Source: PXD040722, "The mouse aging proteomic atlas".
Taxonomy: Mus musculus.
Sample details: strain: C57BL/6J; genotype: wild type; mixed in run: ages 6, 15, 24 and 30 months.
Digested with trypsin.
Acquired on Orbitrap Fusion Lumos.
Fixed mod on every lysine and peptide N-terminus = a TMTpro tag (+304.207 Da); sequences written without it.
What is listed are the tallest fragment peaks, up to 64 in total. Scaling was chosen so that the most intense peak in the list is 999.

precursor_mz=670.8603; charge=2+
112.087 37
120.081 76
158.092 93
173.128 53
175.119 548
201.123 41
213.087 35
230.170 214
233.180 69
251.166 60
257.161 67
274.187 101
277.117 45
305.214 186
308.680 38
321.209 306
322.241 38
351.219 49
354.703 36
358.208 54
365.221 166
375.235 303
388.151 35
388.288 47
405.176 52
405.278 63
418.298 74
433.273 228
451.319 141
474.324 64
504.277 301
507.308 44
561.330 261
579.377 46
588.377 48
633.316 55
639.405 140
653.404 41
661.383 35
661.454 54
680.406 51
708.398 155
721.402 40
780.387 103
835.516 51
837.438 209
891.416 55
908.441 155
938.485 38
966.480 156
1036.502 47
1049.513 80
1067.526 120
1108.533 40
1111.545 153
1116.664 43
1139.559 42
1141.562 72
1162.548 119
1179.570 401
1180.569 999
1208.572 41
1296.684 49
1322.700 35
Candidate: QQFEETVR 99%
Mods: only the fixed ones | Chemical formula: C52[13C]7H94N14[15N]2O19 | Monoisotopic mass: 1339.7057 Da | Precursor mass error: +0.3 ppm | Share of listed intensity explained: 48% | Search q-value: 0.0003 | Protein: Golgin subfamily A member 7 (Golga7, Q91W53) | Protein positions: 41-48 | Species: Mus musculus
Assigned peaks: {"imm(R-NH3)": 112.087, "imm(F)": 120.081, "y1-NH3": 158.092, "TV-CO internal": 173.128, "y1": 175.119, "TV internal": 201.123, "y2-NH3": 257.161, "y2": 274.187, "FE internal": 277.117, "whole tag": 305.214, "y3-NH3": 358.208, "y3": 375.235, "QFE internal": 405.176, "a1": 405.278, "b1": 433.273, "y4": 504.277, "b2": 561.330, "y5": 633.316, "a3": 680.406, "b3": 708.398, "y6": 780.387, "b4": 837.438, "y7-NH3": 891.416, "y7": 908.441, "a5": 938.485, "b5": 966.480, "b6-H2O": 1049.513, "b6": 1067.526}